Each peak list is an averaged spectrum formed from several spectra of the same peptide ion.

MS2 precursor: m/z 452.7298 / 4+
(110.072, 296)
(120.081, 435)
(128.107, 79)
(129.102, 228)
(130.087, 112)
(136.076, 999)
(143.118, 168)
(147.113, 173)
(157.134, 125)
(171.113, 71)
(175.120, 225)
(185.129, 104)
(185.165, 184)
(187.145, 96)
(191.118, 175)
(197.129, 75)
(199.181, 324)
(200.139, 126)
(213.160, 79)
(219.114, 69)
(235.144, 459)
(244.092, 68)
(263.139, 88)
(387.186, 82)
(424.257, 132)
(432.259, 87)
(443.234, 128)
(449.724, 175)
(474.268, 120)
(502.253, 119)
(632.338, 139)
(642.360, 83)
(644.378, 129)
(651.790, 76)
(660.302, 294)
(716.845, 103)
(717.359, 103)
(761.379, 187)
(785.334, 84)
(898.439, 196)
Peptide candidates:
  YVLIGNSYHEAEKER, 0.99
Modified residues: none
Molecular formula: C80H122N22O26
Calculated monoisotopic mass: 1806.8901 Da
Explained intensity: 60%
Protein match: HTH-type transcriptional regulator GalS (galS, P25748)
Residues: 91-105
Protein's organism: Escherichia coli
Matched peaks: 110.072 [immonium H], 136.076 [immonium Y], 143.118 [int. IG-CO], 171.113 [int. IG], 175.120 [y1+], 185.165 [int. VL-CO], 213.160 [int. VL], 235.144 [a2+], 263.139 [b2+], 387.186 [int. EKE], 432.259 [y3+], 449.724 [y7++], 502.253 [b13+++], 632.338 [y5+], 642.360 [b6-H2O+], 651.790 [y11-NH3++], 660.302 [y11++], 716.845 [y12++], 717.359 [y12++ isotope], 761.379 [y6+], 898.439 [y7+]

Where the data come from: Taxon: Escherichia coli. Method used for fragmentation: HCD.